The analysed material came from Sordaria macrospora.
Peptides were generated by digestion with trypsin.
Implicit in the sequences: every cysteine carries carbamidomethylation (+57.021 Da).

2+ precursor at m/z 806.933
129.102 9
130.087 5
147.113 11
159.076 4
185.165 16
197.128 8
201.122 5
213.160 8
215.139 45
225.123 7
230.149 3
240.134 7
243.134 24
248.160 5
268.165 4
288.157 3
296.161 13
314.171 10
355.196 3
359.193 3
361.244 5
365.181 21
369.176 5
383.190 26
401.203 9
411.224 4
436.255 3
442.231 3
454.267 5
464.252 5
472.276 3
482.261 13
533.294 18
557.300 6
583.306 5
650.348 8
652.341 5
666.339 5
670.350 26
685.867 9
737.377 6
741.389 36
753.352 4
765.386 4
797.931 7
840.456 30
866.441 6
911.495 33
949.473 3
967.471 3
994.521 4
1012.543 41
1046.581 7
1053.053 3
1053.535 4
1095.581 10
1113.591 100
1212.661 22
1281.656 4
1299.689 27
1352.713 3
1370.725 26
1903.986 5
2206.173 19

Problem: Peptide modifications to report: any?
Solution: None to report.

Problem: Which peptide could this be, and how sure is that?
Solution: EIASVTTAVAHGDLTK
Estimated probability: 0.99

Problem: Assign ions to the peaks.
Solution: y1 = 147.113, y2 = 248.160, y3 = 361.244, y5 = 533.294, y6 = 670.350, y7 = 741.389, y8 = 840.456, y9 = 911.495, y10 = 1012.543, y11 = 1113.591, y11(2+) = 557.300, y12 = 1212.661, y13 = 1299.689, y13(2+) = 650.348, y14 = 1370.725, y14(2+) = 685.867, b2 = 243.134, b3 = 314.171, b4 = 401.203, y1-H2O = 129.102, y1-NH3 = 130.087, y2-H2O = 230.149, y6-H2O = 652.341, y11-H2O = 1095.581, y14-H2O = 1352.713, b2-H2O = 225.123, b3-H2O = 296.161, b4-H2O = 383.190, b5-H2O = 482.261, b6-H2O = 583.306, a2 = 215.139, precursor-H2O(2+) = 797.931, internal-AS = 159.076, internal-VT = 201.122, internal-SVT = 288.157, internal-ASVT = 359.193

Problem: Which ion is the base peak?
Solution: You are looking at y11 at m/z 1113.591, which corresponds to the last 11 residues (TTAVAHGDLTK), charge 1+.